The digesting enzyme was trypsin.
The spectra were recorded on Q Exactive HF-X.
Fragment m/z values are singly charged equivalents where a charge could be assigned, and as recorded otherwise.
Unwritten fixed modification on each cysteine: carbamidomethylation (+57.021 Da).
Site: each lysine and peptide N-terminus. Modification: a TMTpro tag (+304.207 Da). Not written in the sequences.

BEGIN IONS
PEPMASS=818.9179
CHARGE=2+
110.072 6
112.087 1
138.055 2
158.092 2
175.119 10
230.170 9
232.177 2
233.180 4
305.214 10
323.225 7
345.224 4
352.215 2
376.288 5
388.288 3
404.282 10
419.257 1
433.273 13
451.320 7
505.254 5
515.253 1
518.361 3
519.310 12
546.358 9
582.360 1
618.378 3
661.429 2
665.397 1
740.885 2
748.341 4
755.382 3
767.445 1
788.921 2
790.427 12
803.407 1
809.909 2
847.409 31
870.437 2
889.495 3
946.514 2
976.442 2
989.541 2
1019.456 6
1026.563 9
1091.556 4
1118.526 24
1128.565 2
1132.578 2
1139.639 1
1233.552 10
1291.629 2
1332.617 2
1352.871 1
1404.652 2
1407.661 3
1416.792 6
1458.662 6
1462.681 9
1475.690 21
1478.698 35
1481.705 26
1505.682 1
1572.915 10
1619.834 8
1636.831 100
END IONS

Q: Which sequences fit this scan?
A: VDVGN[Deamidated]VGGECLGR
Probability: 0.99

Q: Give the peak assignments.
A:
1636.831  precursor
847.409  y(8)
1118.526  y(11)
790.427  b(5)
519.310  b(2)
175.119  y(1)
404.282  b(1)
305.214  tag ion
1233.552  y(12)
1019.456  y(10)
505.254  y(4)
376.288  a(1)
345.224  y(3)
748.341  y(7)
618.378  b(3)
889.495  b(6)
1132.578  b(9)
158.092  y(1)-NH3
809.909  precursor-H2O++
946.514  b(7)
112.087  immonium R-NH3

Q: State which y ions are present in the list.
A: y1, y3, y4, y7, y8, y10, y11 and y12.

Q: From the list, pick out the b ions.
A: b1, b2, b3, b5, b6, b7 and b9.

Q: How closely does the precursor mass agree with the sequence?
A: The expected m/z is 818.9178, making the error +0.1 ppm.